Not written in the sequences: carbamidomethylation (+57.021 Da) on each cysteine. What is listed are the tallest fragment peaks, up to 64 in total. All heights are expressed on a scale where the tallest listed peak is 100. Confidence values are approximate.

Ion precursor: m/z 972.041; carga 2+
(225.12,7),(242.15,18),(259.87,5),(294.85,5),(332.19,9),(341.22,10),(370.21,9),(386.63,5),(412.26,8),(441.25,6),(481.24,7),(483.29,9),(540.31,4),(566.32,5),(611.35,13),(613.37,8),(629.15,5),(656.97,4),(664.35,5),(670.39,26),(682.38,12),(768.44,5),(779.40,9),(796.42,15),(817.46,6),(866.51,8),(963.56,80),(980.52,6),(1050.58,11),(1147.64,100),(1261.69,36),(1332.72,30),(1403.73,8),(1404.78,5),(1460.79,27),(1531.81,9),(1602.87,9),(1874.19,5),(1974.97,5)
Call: LQVAAGAANPSPPVGPALGQK
Assignment confidence: very high
Modified residues: none
Elemental formula: C86H143N25O26
Matched intensity: 86%
Bonds covered: 14 of 20
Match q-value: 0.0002
Order not shown by the fragments: L1-Q2, P13-V14, P16-L18, G19-K21
Assignments: 225.12 b2-NH3; 242.15 b2; 332.19 y3; 341.22 b3; 370.21 int(QVAA); 412.26 b4; 483.29 b5; 540.31 b6; 611.35 b7; 613.37 y6; 670.39 y7; 682.38 b8; 768.44 a9; 779.40 b9-NH3; 796.42 b9; 866.51 y9; 963.56 y10; 980.52 b11; 1050.58 y11; 1147.64 y12; 1261.69 y13; 1332.72 y14; 1460.79 y16; 1531.81 y17; 1602.87 y18

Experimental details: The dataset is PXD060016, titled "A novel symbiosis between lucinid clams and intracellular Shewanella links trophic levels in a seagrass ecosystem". The sample: organism: Loripes orbiculatus with symbionts (Candidatus Thiodiazotropha taylori, Shewanella sp.); material: gill tissue; setting: intertidal seagrass sediment. The protease used was trypsin. These are HCD spectra acquired on Q Exactive HF.